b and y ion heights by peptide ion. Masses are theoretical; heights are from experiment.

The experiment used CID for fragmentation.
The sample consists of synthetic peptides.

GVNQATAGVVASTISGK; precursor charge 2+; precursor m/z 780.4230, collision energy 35
- 1413.733 : 3 b16
- 1356.712 : 5 b15
- 1289.706 : 2 y14
- 1269.680 : 5 b14
- 1161.647 : 23 y13
- 1156.596 : 3 b13
- 1090.610 : 57 y12
- 1055.548 : 11 b12
- 989.563 : 36 y11
- 968.516 : 22 b11
- 918.525 : 76 y10
- 897.479 : 22 b10
- 861.504 : 18 y9
- 798.410 : 22 b9
- 762.436 : 100 y8
- 702.378 : 23 y15 2+
- 699.342 : 6 b8
- 663.367 : 41 y7
- 645.357 : 4 y14 2+
- 642.321 : 22 b7
- 592.330 : 29 y6
- 571.283 : 9 b6
- 505.298 : 9 y5
- 495.285 : 1 y11 2+
- 470.236 : 11 b5
- 404.250 : 5 y4
- 399.199 : 3 b4
- 381.721 : 1 y8 2+
- 291.166 : 9 y3
- 271.140 : 2 b3

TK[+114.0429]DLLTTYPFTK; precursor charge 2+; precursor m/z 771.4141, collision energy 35
- 1395.715 : 12 b11
- 1294.668 : 4 b10
- 1198.635 : 91 y10
- 1147.599 : 3 b9
- 1083.609 : 32 y9
- 1050.547 : 56 b8
- 970.524 : 53 y8
- 887.483 : 20 b7
- 857.440 : 100 y7
- 786.436 : 14 b6
- 756.393 : 44 y6
- 720.890 : 10 y11 2+
- 698.361 : 9 b11 2+
- 685.388 : 59 b5
- 655.345 : 39 y5
- 647.838 : 3 b10 2+
- 574.303 : 2 b9 2+
- 572.304 : 23 b4
- 542.308 : 2 y9 2+
- 525.777 : 5 b8 2+
- 492.282 : 100 y4
- 459.220 : 21 b3
- 444.245 : 2 b7 2+
- 429.224 : 4 y7 2+
- 395.229 : 5 y3
- 378.700 : 1 y6 2+
- 344.193 : 17 b2
- 248.160 : 5 y2

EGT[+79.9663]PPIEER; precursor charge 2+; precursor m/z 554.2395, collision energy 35
- 978.429 : 3 y8
- 933.360 : 4 b8
- 804.318 : 1 b7
- 740.394 : 52 y6
- 675.275 : 4 b6
- 643.341 : 14 y5
- 562.191 : 1 b5
- 546.288 : 70 y4
- 489.718 : 12 y8 2+
- 465.138 : 8 b4
- 461.208 : 15 y7 2+
- 433.204 : 48 y3
- 370.701 : 100 y6 2+
- 368.085 : 20 b3
- 322.174 : 6 y5 2+
- 304.162 : 24 y2
- 273.648 : 1 y4 2+
- 187.071 : 4 b2
- 175.119 : 9 y1

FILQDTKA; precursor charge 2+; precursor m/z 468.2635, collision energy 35
- 846.472 : 2 b7
- 788.451 : 2 y7
- 718.377 : 7 b6
- 675.367 : 100 y6
- 617.329 : 11 b5
- 562.283 : 16 y5
- 502.302 : 6 b4
- 434.225 : 8 y4
- 423.740 : 22 b7 2+
- 394.729 : 2 y7 2+
- 374.244 : 8 b3
- 338.187 : 5 y6 2+
- 319.198 : 12 y3
- 261.160 : 37 b2
- 218.150 : 2 y2

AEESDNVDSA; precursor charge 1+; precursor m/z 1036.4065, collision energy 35
- 965.369 : 2 y9
- 947.359 : 64 b9
- 860.327 : 68 b8
- 836.327 : 15 y8
- 745.300 : 100 b7
- 707.284 : 8 y7
- 646.231 : 15 b6
- 620.252 : 2 y6
- 532.189 : 4 b5
- 505.225 : 4 y5
- 330.130 : 2 b3

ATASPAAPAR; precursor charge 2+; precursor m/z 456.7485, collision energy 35
- 740.405 : 20 y8
- 669.368 : 16 y7
- 582.336 : 100 y6
- 570.288 : 8 b7
- 499.251 : 3 b6
- 485.283 : 4 y5
- 428.214 : 1 b5
- 421.230 : 2 y9 2+
- 414.246 : 5 y4
- 370.706 : 7 y8 2+
- 343.209 : 17 y3
- 335.188 : 11 y7 2+
- 331.161 : 46 b4
- 291.672 : 23 y6 2+
- 244.129 : 2 b3
- 173.092 : 8 b2